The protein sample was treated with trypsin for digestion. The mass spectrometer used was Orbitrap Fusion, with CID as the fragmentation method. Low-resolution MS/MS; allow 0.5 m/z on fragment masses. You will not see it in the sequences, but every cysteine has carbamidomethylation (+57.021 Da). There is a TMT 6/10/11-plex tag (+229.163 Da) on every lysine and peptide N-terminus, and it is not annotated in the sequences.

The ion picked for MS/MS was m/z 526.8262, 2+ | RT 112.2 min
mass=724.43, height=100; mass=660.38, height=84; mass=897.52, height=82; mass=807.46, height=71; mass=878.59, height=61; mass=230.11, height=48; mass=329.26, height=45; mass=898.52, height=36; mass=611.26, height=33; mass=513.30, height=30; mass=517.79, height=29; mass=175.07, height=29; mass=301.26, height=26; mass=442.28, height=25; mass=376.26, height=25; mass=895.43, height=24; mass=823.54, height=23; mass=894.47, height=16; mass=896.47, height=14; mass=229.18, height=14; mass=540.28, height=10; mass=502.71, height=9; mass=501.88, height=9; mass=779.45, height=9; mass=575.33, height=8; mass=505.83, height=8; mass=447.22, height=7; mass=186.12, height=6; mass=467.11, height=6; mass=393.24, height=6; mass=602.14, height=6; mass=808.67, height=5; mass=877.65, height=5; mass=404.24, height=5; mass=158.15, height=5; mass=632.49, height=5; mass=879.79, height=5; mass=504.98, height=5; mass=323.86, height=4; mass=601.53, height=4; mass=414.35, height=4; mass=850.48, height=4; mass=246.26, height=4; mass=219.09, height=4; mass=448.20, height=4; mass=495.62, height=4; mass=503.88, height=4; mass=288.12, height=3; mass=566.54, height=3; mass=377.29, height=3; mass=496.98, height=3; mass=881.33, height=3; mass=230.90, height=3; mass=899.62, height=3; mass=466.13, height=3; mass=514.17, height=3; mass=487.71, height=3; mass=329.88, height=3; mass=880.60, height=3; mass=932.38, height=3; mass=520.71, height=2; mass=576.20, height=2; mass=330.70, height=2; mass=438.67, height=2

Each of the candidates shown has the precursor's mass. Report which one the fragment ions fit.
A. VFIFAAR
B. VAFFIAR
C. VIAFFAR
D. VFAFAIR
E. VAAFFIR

C; VIAFFAR. Number of matched b and y ions: 6 for A, 7 for B, 12 for C, 6 for D and 5 for E.

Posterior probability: 99%
Peak identities: 158.15 y1-NH3; 175.07 y1; 229.18 y2-NH3; 246.26 y2; 301.26 a1; 329.26 b1; 376.26 y3-NH3; 377.29 y3-NH3 iso1; 393.24 y3; 414.35 a2; 442.28 b2; 513.30 b3; 514.17 b3 iso1; 517.79 prec-H2O(2+); 540.28 y4; 611.26 y5; 660.38 b4; 724.43 y6; 779.45 a5; 807.46 b5; 850.48 a6; 878.59 b6